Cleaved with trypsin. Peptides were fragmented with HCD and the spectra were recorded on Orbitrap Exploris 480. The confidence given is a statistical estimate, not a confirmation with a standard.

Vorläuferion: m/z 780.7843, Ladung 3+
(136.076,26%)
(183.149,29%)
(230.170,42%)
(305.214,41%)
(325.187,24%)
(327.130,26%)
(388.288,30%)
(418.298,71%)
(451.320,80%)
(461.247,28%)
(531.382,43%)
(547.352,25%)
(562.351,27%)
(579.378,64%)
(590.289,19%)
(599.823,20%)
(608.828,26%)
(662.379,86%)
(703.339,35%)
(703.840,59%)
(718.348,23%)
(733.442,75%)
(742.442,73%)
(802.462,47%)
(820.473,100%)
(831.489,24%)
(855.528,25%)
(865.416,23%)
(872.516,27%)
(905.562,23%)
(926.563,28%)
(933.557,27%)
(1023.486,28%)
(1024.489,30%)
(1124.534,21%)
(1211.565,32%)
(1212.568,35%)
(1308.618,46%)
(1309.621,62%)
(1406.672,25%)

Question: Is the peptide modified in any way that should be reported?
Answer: Yes (a TMTpro tag on K2 and a TMTpro tag on K15).

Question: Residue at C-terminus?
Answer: Lysine, K.

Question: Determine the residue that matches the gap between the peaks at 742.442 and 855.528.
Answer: The match is leucine or isoleucine (L/I): gap 113.086, residue mass 113.084.

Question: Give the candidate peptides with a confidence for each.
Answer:
  NK[TMTpro]DPLNETVVALYQK[TMTpro]: 99%

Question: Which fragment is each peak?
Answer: b3 = 662.38 | y1 = 451.32 | y3 = 742.44 | y2 = 579.38 | cleaved tag = 305.21 | y5 = 926.56 | b5 = 872.52 | y2-17 = 562.35 | b8^2 = 608.83 | imm Y = 136.08 | b2 = 547.35 | y4 = 855.53 | internal PLN = 325.19 | b8-18^2 = 599.82

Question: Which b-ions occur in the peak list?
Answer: b2, b3, b5 and b8.

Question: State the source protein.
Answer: Myosin-6 (MYH6, P13533), residues 598 to 612.

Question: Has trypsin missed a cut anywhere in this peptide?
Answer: The sequence shows 1: after K2.